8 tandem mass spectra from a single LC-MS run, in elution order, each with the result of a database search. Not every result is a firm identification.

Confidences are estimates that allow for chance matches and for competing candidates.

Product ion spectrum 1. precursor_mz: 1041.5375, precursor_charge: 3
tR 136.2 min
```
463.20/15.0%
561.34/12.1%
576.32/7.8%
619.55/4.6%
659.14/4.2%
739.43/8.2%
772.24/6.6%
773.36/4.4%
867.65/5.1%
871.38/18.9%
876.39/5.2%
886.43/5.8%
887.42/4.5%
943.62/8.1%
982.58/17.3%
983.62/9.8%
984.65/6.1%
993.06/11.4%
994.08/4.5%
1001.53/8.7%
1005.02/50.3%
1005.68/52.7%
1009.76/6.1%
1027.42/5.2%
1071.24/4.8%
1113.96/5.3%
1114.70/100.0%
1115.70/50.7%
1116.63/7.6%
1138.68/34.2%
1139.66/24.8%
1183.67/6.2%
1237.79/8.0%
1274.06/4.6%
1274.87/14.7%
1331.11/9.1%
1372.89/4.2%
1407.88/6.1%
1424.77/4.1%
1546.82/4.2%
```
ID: [TMT6plex]-TTEPVEDIPC[Carbamidomethyl]GN[Deamidated]TAGLVGVDQYISK[TMT6plex] - 90%
Formula: C130[13C]8H222N30[15N]2O47S | Precursor mass error: +0.4 ppm | Stretches of unproven order: T1-E3, P4-E6, P9-C10, G11-A14, G15-L16, G18-V19, D20-Q21, S24-K25
Identified fragments:
```
463.20/15.0% (y2)
561.34/12.1% (b3)
576.32/7.8% (y3)
619.55/4.6% (y9++)
659.14/4.2% (n/a)
739.43/8.2% (y4)
772.24/6.6% (n/a)
773.36/4.4% (n/a)
867.65/5.1% (n/a)
871.38/18.9% (n/a)
876.39/5.2% (y15++)
886.43/5.8% (b6)
887.42/4.5% (n/a)
943.62/8.1% (b16++)
982.58/17.3% (y6)
983.62/9.8% (y6 isotope)
984.65/6.1% (n/a)
993.06/11.4% (b17++)
994.08/4.5% (n/a)
1001.53/8.7% (b7)
1005.02/50.3% (y17++)
1005.68/52.7% (n/a)
1009.76/6.1% (n/a)
1027.42/5.2% (n/a)
1071.24/4.8% (b19++)
1113.96/5.3% (n/a)
1114.70/100.0% (b8)
1115.70/50.7% (b8 isotope)
1116.63/7.6% (n/a)
1138.68/34.2% (y8)
1139.66/24.8% (y8 isotope)
1183.67/6.2% (n/a)
1237.79/8.0% (y9)
1274.06/4.6% (b22++)
1274.87/14.7% (n/a)
1331.11/9.1% (b23++)
1372.89/4.2% (n/a)
1407.88/6.1% (y11)
1424.77/4.1% (n/a)
1546.82/4.2% (n/a)
```

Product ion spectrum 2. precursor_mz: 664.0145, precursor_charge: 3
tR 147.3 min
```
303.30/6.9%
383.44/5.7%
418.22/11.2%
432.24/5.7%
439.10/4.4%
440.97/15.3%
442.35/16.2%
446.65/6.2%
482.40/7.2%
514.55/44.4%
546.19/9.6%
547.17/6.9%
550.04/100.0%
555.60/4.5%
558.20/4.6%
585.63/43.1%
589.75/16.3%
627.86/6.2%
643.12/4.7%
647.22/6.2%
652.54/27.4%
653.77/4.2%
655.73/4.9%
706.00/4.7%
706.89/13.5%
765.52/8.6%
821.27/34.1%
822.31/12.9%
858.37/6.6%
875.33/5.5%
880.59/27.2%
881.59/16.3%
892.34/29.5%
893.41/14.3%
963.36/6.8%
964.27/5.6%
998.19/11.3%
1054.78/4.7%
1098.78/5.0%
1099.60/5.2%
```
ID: [TMT6plex]-LVPLLDFAADC[Carbamidomethyl]QDQR - 99%
Formula: C84[13C]4H141N22[15N]O27S | Precursor mass error: +1.2 ppm | Stretches of unproven order: L1-V2, P3-L4, Q14-R15
Identified fragments:
```
303.30/6.9% (y2)
383.44/5.7% (n/a)
418.22/11.2% (y3)
432.24/5.7% (n/a)
439.10/4.4% (n/a)
440.97/15.3% (b6++)
442.35/16.2% (b2)
446.65/6.2% (y7++)
482.40/7.2% (y8++)
514.55/44.4% (b7++)
546.19/9.6% (y4)
547.17/6.9% (n/a)
550.04/100.0% (b8++)
555.60/4.5% (y9++)
558.20/4.6% (n/a)
585.63/43.1% (b9++)
589.75/16.3% (n/a)
627.86/6.2% (n/a)
643.12/4.7% (b10++)
647.22/6.2% (n/a)
652.54/27.4% (b4)
653.77/4.2% (n/a)
655.73/4.9% (n/a)
706.00/4.7% (n/a)
706.89/13.5% (n/a)
765.52/8.6% (b5)
821.27/34.1% (y6)
822.31/12.9% (y6 isotope)
858.37/6.6% (n/a)
875.33/5.5% (y7-NH3)
880.59/27.2% (b6)
881.59/16.3% (b6 isotope)
892.34/29.5% (y7)
893.41/14.3% (y7 isotope)
963.36/6.8% (y8)
964.27/5.6% (n/a)
998.19/11.3% (n/a)
1054.78/4.7% (n/a)
1098.78/5.0% (b8)
1099.60/5.2% (n/a)
```

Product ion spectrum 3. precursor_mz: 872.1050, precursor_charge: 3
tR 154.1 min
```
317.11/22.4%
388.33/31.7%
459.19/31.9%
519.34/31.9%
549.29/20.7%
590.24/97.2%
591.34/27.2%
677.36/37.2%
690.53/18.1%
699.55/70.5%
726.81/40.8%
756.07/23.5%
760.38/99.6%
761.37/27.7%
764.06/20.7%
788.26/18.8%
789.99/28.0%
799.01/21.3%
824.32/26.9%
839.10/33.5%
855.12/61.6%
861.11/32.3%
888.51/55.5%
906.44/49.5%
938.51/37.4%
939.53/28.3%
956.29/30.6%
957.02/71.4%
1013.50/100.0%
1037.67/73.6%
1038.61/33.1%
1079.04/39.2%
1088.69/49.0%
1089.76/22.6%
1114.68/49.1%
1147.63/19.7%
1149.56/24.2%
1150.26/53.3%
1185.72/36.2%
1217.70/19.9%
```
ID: [TMT6plex]-YGVGAFNVN[Deamidated]NMESLQGIMAAAAR - 45%; or [TMT6plex]-YGVGAFNVNN[Deamidated]MESLQGIMAAAAR - 40%; or [TMT6plex]-YGVGAFN[Deamidated]VNNMESLQGIMAAAAR - 10%
The doubt is over which residue is modified.
Identified fragments (best match):
```
317.11/22.4% (y3)
388.33/31.7% (y4)
459.19/31.9% (y5)
519.34/31.9% (n/a)
549.29/20.7% (b3)
590.24/97.2% (y6)
591.34/27.2% (y6 isotope)
677.36/37.2% (b5)
690.53/18.1% (b11-H2O++)
699.55/70.5% (b11++)
726.81/40.8% (n/a)
756.07/23.5% (n/a)
760.38/99.6% (y8)
761.37/27.7% (y8 isotope)
764.06/20.7% (b12++)
788.26/18.8% (n/a)
789.99/28.0% (n/a)
799.01/21.3% (n/a)
824.32/26.9% (b6)
839.10/33.5% (y16++)
855.12/61.6% (b14-H2O++)
861.11/32.3% (n/a)
888.51/55.5% (y9)
906.44/49.5% (n/a)
938.51/37.4% (b7)
939.53/28.3% (b7 isotope)
956.29/30.6% (b16++)
957.02/71.4% (n/a)
1013.50/100.0% (b17++)
1037.67/73.6% (b8)
1038.61/33.1% (b8 isotope)
1079.04/39.2% (n/a)
1088.69/49.0% (y11)
1089.76/22.6% (y11 isotope)
1114.68/49.1% (n/a)
1147.63/19.7% (n/a)
1149.56/24.2% (b20++)
1150.26/53.3% (n/a)
1185.72/36.2% (n/a)
1217.70/19.9% (y12)
```

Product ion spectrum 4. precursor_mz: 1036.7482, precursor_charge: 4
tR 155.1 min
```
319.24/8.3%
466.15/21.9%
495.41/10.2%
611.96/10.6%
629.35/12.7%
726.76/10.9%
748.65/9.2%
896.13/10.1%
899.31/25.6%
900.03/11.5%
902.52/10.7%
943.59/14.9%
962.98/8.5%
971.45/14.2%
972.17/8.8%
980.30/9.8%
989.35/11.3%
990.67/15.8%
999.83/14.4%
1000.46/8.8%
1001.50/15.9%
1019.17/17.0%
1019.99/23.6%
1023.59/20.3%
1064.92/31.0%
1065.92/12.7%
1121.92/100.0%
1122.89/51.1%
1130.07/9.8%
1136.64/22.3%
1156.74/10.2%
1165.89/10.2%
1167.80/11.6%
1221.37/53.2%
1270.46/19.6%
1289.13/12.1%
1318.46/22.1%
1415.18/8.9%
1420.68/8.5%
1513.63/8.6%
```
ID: [TMT6plex]-HLEAPFSQTVIDQTGSGM[Oxidation]IPYYDEDLSC[Carbamidomethyl]LYFGSR isolated at M+2 - 75%; or [TMT6plex]-HLEAPFSQTVIDQ[Deamidated]TGSGM[Oxidation]IPYYDEDLSC[Carbamidomethyl]LYFGSR isolated at M+1 - 5%; or none of these - 20%
Deamidation and a 13C precursor both add about 1 Da.
Identified fragments (best match):
```
319.24/8.3% (y3)
466.15/21.9% (y4)
495.41/10.2% (y8++)
611.96/10.6% (n/a)
629.35/12.7% (y5)
726.76/10.9% (b11++)
748.65/9.2% (n/a)
896.13/10.1% (n/a)
899.31/25.6% (b14++)
900.03/11.5% (n/a)
902.52/10.7% (y7)
943.59/14.9% (n/a)
962.98/8.5% (n/a)
971.45/14.2% (y8-H2O or b16++)
972.17/8.8% (n/a)
980.30/9.8% (n/a)
989.35/11.3% (y8)
990.67/15.8% (n/a)
999.83/14.4% (b17++ or y16++)
1000.46/8.8% (n/a)
1001.50/15.9% (n/a)
1019.17/17.0% (n/a)
1019.99/23.6% (n/a)
1023.59/20.3% (n/a)
1064.92/31.0% (n/a)
1065.92/12.7% (n/a)
1121.92/100.0% (n/a)
1122.89/51.1% (n/a)
1130.07/9.8% (b19++)
1136.64/22.3% (n/a)
1156.74/10.2% (n/a)
1165.89/10.2% (n/a)
1167.80/11.6% (n/a)
1221.37/53.2% (n/a)
1270.46/19.6% (n/a)
1289.13/12.1% (n/a)
1318.46/22.1% (n/a)
1415.18/8.9% (n/a)
1420.68/8.5% (n/a)
1513.63/8.6% (n/a)
```

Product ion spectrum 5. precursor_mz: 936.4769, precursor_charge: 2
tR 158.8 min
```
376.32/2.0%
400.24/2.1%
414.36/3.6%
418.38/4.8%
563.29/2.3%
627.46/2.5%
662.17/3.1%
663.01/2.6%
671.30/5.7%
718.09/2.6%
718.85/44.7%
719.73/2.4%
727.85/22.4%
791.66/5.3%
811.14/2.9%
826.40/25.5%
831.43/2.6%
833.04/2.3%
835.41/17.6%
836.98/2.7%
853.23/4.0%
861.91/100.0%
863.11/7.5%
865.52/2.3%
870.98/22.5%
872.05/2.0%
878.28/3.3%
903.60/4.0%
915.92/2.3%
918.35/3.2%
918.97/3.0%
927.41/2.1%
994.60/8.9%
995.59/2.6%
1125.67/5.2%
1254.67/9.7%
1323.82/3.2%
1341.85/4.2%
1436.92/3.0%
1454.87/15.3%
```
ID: [TMT6plex]-AIAMNTYMESIQSAL - 90%
Formula: C78[13C]4H135N18[15N]O26S2 | Precursor mass error: +1.1 ppm | Stretches of unproven order: A1-I2, A3-T6, Q12-L15
Identified fragments:
```
376.32/2.0% (n/a)
400.24/2.1% (y4-H2O)
414.36/3.6% (b2)
418.38/4.8% (y4)
563.29/2.3% (n/a)
627.46/2.5% (n/a)
662.17/3.1% (n/a)
663.01/2.6% (n/a)
671.30/5.7% (n/a)
718.09/2.6% (n/a)
718.85/44.7% (n/a)
719.73/2.4% (n/a)
727.85/22.4% (n/a)
791.66/5.3% (n/a)
811.14/2.9% (n/a)
826.40/25.5% (n/a)
831.43/2.6% (b6)
833.04/2.3% (n/a)
835.41/17.6% (n/a)
836.98/2.7% (n/a)
853.23/4.0% (n/a)
861.91/100.0% (n/a)
863.11/7.5% (n/a)
865.52/2.3% (n/a)
870.98/22.5% (n/a)
872.05/2.0% (n/a)
878.28/3.3% (n/a)
903.60/4.0% (n/a)
915.92/2.3% (n/a)
918.35/3.2% (n/a)
918.97/3.0% (n/a)
927.41/2.1% (n/a)
994.60/8.9% (b7)
995.59/2.6% (b7 isotope)
1125.67/5.2% (b8)
1254.67/9.7% (b9)
1323.82/3.2% (b10-H2O)
1341.85/4.2% (b10)
1436.92/3.0% (b11-H2O)
1454.87/15.3% (b11)
```

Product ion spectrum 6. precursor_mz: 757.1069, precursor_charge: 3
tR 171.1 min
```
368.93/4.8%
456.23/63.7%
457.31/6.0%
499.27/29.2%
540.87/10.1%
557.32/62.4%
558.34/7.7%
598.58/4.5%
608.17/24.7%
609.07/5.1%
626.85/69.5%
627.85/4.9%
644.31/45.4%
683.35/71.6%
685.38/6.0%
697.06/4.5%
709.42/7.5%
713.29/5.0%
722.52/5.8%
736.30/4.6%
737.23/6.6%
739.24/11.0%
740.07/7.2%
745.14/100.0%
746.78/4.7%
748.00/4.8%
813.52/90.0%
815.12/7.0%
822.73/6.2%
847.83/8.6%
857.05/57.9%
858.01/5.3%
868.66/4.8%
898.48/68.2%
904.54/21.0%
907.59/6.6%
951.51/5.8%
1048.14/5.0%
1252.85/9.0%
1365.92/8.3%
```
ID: [TMT6plex]-GLVPLLEEDGLFLSTPIAR - 99%
Formula: C102[13C]4H174N23[15N]O30 | Precursor mass error: +2.5 ppm | Stretches of unproven order: G1-V3, P4-L5, F12-L13, P16-A18
Identified fragments:
```
368.93/4.8% (n/a)
456.23/63.7% (y4)
457.31/6.0% (y4 isotope)
499.27/29.2% (b3)
540.87/10.1% (b8++)
557.32/62.4% (y5)
558.34/7.7% (y5 isotope)
598.58/4.5% (b9++)
608.17/24.7% (n/a)
609.07/5.1% (n/a)
626.85/69.5% (b10++)
627.85/4.9% (n/a)
644.31/45.4% (y6)
683.35/71.6% (b11++)
685.38/6.0% (n/a)
697.06/4.5% (n/a)
709.42/7.5% (b5)
713.29/5.0% (n/a)
722.52/5.8% (n/a)
736.30/4.6% (n/a)
737.23/6.6% (n/a)
739.24/11.0% (n/a)
740.07/7.2% (n/a)
745.14/100.0% (n/a)
746.78/4.7% (n/a)
748.00/4.8% (b12-H2O++)
813.52/90.0% (b13++)
815.12/7.0% (n/a)
822.73/6.2% (b6)
847.83/8.6% (b14-H2O++)
857.05/57.9% (b14++)
858.01/5.3% (n/a)
868.66/4.8% (n/a)
898.48/68.2% (b15-H2O++)
904.54/21.0% (y8)
907.59/6.6% (b15++)
951.51/5.8% (b7)
1048.14/5.0% (b18++)
1252.85/9.0% (b10)
1365.92/8.3% (b11)
```

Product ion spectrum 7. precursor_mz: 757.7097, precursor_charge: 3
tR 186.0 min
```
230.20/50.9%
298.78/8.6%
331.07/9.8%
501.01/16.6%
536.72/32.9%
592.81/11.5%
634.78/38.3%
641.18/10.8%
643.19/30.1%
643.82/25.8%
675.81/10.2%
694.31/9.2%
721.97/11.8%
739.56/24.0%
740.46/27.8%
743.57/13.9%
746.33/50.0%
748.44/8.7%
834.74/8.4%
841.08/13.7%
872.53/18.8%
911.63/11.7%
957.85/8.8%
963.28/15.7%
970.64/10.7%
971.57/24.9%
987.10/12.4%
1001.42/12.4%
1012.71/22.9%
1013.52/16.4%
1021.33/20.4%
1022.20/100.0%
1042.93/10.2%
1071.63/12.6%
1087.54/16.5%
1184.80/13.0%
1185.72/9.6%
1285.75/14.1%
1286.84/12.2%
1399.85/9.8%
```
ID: [TMT6plex]-NWEEVLALTNPEEWTPN - 90%
Formula: C100[13C]4H152N23[15N]O33 | Precursor mass error: +0.6 ppm | Stretches of unproven order: N1-L6, P11-T15, P16-N17
Identified fragments:
```
230.20/50.9% (y2)
298.78/8.6% (n/a)
331.07/9.8% (n/a)
501.01/16.6% (b6++)
536.72/32.9% (n/a)
592.81/11.5% (b8++)
634.78/38.3% (b9-H2O++)
641.18/10.8% (n/a)
643.19/30.1% (b9++)
643.82/25.8% (n/a)
675.81/10.2% (n/a)
694.31/9.2% (n/a)
721.97/11.8% (n/a)
739.56/24.0% (n/a)
740.46/27.8% (n/a)
743.57/13.9% (n/a)
746.33/50.0% (n/a)
748.44/8.7% (n/a)
834.74/8.4% (n/a)
841.08/13.7% (n/a)
872.53/18.8% (y7)
911.63/11.7% (n/a)
957.85/8.8% (n/a)
963.28/15.7% (n/a)
970.64/10.7% (n/a)
971.57/24.9% (n/a)
987.10/12.4% (n/a)
1001.42/12.4% (n/a)
1012.71/22.9% (b15-H2O++)
1013.52/16.4% (n/a)
1021.33/20.4% (n/a)
1022.20/100.0% (n/a)
1042.93/10.2% (n/a)
1071.63/12.6% (b7)
1087.54/16.5% (y9)
1184.80/13.0% (b8)
1185.72/9.6% (b8 isotope)
1285.75/14.1% (b9)
1286.84/12.2% (b9 isotope)
1399.85/9.8% (b10)
```

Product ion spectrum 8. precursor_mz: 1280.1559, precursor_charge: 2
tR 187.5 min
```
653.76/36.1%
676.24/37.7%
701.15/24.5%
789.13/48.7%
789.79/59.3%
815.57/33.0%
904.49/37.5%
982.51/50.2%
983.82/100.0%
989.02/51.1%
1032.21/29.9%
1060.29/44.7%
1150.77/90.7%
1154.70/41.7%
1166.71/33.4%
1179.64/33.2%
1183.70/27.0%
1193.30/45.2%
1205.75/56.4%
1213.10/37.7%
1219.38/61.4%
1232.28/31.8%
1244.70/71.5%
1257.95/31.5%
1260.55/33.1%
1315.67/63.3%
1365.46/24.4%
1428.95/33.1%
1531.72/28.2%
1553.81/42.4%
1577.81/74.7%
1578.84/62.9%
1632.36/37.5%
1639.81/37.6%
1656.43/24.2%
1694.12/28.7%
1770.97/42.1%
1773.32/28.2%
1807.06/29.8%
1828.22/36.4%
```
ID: unknown

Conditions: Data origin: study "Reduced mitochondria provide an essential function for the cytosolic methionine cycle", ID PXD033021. Material from Paratrimastix pyriformis was analysed. Conditions of this sample: material: cells; tmt channels: differential centrifugation subcellular fractions (LOPIT). The proteins were cleaved with trypsin. Setup: Orbitrap Fusion, CID. The fragment scans are low resolution (about ±0.5 m/z).